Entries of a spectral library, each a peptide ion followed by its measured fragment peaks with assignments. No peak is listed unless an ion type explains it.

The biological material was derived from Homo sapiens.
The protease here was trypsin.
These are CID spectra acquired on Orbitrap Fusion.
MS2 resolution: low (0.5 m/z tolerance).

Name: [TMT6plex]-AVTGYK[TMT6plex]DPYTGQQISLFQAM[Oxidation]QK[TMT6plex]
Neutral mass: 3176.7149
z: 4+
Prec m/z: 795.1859
m/z (Th),Intensity,annotation
376.47,3955,y1
499.64,1798,y6^2+
504.44,3357,y2
540.09,4108,b6^2+
597.56,4731,b7^2+
651.65,6703,y3
722.22,9999,y4
806.66,1491,b11^2+
850.49,6137,y5
851.62,3672,y5 13C
870.75,4953,b12^2+
934.87,8902,b13^2+
991.15,7407,b14^2+
1034.67,4356,b15^2+
1082.22,2830,b16-H2O^2+
1091.17,9335,b16^2+
1228.94,4679,b18^2+
1264.48,2348,b19^2+
//
ID confidence: high